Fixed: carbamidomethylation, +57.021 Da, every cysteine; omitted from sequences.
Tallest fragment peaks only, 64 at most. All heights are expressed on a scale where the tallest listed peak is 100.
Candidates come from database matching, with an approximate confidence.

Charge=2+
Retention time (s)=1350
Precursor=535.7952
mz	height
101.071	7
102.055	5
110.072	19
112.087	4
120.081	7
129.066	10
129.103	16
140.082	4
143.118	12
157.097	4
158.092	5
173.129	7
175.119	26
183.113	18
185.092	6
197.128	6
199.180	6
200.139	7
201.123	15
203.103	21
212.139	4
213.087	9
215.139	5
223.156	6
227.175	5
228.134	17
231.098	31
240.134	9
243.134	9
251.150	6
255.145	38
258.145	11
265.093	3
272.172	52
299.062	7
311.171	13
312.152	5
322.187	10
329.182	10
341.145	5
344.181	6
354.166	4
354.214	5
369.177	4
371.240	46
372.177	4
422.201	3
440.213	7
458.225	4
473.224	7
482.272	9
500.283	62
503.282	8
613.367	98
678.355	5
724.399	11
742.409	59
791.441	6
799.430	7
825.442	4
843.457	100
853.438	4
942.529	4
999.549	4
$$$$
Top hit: AGVTEIEVPR
Confidence in the match: almost certain
Alternative assignments: none close
Formula: C46H79N13O16 | Theoretical neutral mass: 1069.5768 Da | Mass error: -0.9 ppm | Intensity explained: 85% | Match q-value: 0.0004 | From protein: DNA-directed RNA polymerase subunit beta (rpoB, A0A291INM5) | Location: 286-295 | Observed mass: 1069.576 Da
Annotation: y1 at 175.119 | y2 at 272.172 | y3 at 371.240 | y4 at 500.283 | y5 at 613.367 | y6 at 742.409 | y7 at 843.457 | y8 at 942.529 | y9 at 999.549 | b2 at 129.066 | b3 at 228.134 | b4 at 329.182 | b5 at 458.225 | y1-NH3 at 158.092 | y2-NH3 at 255.145 | y3-NH3 at 354.214 | y4-H2O at 482.272 | y6-H2O at 724.399 | y7-H2O at 825.442 | b4-H2O at 311.171 | b5-H2O at 440.213 | a2 at 101.071 | a3 at 200.139 | internal GV-CO at 129.103 | internal GV at 157.097 | internal VT-CO at 173.129 | internal VT-H2O at 183.113 | internal VP at 197.128 | internal VT at 201.123 | internal TE-CO at 203.103 | internal TE-H2O at 213.087 | internal EI-CO at 215.139 | internal TE at 231.098 | internal GVT-H2O at 240.134 | internal EI at 243.134 | internal GVT at 258.145 | internal TEI at 344.181 | internal EIE-H2O at 354.166 | internal EIE at 372.177 | internal TEIE at 473.224 | Imm-E at 102.055 | Imm-R-NH3 at 112.087

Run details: The sample analysed here came from Methylomonas sp. Sample details: strain: DH-1; material: cells; medium: nitrate mineral salts medium with 20% methane. Proteins were proteolysed with trypsin. Spectra were recorded on Q Exactive Plus using HCD fragmentation.